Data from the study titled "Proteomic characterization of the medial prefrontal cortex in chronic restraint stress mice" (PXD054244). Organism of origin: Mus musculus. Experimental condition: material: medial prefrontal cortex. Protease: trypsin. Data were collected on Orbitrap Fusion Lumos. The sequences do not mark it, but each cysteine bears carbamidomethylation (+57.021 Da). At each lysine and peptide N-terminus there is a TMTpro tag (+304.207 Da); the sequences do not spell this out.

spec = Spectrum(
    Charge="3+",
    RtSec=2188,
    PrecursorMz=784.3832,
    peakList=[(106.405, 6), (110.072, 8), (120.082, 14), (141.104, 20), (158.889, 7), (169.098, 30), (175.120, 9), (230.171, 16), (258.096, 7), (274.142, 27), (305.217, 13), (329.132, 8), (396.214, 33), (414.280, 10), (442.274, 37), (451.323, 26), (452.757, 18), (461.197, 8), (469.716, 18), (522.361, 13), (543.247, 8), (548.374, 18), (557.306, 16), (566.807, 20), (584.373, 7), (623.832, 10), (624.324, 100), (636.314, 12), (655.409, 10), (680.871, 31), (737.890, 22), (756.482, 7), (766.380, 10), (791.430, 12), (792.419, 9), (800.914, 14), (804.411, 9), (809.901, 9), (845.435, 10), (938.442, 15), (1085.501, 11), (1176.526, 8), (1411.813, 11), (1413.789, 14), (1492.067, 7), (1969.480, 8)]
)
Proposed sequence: HPHDIIDDINSGAVECPAS
Probability correct: 0.99
Modifications: only the fixed ones
Chemical formula: C93[13C]7H156N26[15N]2O35S
Theoretical neutral mass: 2350.1184 Da
Error: +4.0 ppm
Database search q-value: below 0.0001
From protein: Large ribosomal subunit protein uL11 (Rpl12, P35979)
Position in protein: 147-165
Species: Mus musculus
Fragment ions:
110.07 → imm H
141.10 → internal-PA-CO
169.10 → internal-PA
274.14 → y3
305.22 → intact tag
329.13 → internal-CPA
396.21 → b4^2
414.28 → a1
442.27 → b1
452.76 → b5^2
566.81 → b7^2
624.32 → b8^2
680.87 → b9^2
737.89 → b10^2
791.43 → b4
800.91 → b12-H2O^2
809.90 → b12^2
845.44 → b13^2